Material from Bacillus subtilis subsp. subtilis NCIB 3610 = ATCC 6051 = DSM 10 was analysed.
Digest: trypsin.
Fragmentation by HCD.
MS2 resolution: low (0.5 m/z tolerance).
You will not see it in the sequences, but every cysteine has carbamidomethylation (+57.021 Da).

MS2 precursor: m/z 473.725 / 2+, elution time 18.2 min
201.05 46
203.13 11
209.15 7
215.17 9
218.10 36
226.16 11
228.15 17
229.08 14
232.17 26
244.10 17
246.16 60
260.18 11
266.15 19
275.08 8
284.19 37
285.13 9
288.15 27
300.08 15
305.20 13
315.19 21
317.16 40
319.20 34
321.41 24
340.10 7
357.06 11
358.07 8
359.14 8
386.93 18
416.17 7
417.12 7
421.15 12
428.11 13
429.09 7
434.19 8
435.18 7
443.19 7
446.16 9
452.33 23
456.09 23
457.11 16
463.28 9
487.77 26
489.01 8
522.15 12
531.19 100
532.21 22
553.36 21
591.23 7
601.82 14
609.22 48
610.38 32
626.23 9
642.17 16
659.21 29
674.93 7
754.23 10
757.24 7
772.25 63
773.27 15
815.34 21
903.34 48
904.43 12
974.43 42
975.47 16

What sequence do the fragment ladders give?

The precursor sits at m/z 473.725 with charge 2+, so the neutral mass is 945.435 Da.

y ladder, read from the C-terminal end, beginning with water plus a proton (19.018):
y2 232.17: +213.15 = a gap, perhaps G + R, or N + V
y3 319.20: +87.03 = S
y4 434.19: +114.99 = D
y5 531.19: +97.00 = P
y6 659.21: +128.02 = K/Q
y 815.34: +156.13 = a gap, perhaps R, or G + V
Delta (MH+ - last y): 131.10 = M

b series | from N-terminus | start H+ (1.007):
b 288.15: +287.14 = a gap, perhaps M + R, or T + W
b 772.25: +484.10 = an unassigned stretch
Step from the final b ion to the whole peptide (MH+ - H2O): 156.18 = R

Joining the ladders at b 772.25 and y 232.17: 56.97 = G

These singly charged ions give only part of the sequence: M[156.13 Da](K/Q)PDSGR.

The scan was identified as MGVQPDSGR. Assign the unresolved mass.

The gap of 156.13 is GV, calculated 156.090.
Total: 945.434 Da calculated, 945.435 Da from the precursor.

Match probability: 99%
What each peak is:
| m/z | ion |
|---|---|
| 232.17 | y2 +GR |
| 319.20 | y3 +S |
| 434.19 | y4 +D |
| 218.10 | y4²⁺ |
| 531.19 | y5 +P |
| 266.15 | y5²⁺ |
| 659.21 | y6 +Q |
| 815.34 | y8 +GV |
| 288.15 | b3 +MGV |
| 772.25 | b8 |
| 754.23 | b8-H2O |
| 260.18 | a3 |
| 532.21 | y5 isotope |
| 773.27 | b8 isotope |